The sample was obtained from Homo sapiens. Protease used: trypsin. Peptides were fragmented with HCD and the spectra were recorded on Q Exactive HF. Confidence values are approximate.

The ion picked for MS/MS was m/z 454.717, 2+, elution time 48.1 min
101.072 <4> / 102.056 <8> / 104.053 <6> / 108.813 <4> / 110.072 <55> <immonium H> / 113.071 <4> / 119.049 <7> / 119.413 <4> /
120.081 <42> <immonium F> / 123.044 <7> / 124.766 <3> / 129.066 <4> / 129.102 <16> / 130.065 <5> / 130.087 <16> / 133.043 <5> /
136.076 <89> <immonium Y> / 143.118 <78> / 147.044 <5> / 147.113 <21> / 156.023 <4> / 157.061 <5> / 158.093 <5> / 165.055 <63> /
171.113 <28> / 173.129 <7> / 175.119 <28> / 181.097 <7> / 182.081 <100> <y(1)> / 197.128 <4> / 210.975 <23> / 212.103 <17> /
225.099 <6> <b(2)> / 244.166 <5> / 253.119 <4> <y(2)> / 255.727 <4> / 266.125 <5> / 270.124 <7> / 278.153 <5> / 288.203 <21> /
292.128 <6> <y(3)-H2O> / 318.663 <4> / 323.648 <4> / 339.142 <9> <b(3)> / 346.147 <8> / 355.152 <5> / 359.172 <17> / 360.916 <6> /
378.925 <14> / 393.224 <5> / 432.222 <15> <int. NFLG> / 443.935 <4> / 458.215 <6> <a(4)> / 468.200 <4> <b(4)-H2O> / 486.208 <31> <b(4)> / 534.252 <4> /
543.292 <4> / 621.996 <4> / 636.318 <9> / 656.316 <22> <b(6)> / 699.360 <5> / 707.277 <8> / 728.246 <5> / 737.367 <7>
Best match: HSNFLGAY
Confidence in the match: high, 95%
Alternatives: none
Mods: none
Elemental formula: C42H57N11O12
Calculated monoisotopic mass: 907.4188 Da
Species: Homo sapiens
Measured neutral mass: 907.419 Da